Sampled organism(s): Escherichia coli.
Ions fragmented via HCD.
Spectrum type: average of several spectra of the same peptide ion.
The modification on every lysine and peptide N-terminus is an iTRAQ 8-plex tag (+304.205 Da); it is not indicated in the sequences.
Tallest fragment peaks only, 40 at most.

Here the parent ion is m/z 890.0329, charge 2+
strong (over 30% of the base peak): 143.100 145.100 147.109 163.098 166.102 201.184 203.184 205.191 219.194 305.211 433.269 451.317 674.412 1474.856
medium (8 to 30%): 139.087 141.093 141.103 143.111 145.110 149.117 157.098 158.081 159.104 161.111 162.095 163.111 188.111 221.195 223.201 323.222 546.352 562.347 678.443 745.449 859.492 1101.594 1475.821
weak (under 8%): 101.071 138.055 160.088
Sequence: QLQANIEVQK (0.99)
Modified residues: only the fixed ones | Formula: C64[13C]14H135N21[15N]2O23 | Calculated mass: 1778.0512 Da | Matched intensity: 28% | Cleavages seen: 7 of 9 | Protein match: Multidrug export protein EmrA (emrA, P27303) | Residues: 124-133 | Taxon: Escherichia coli
Fragment annotation: 101.071: immonium Q, 305.211: whole tag, 433.269: b1, 451.317: y1, 546.352: b2, 562.347: y2-NH3, 674.412: b3, 678.443: y3, 745.449: b4, 859.492: b5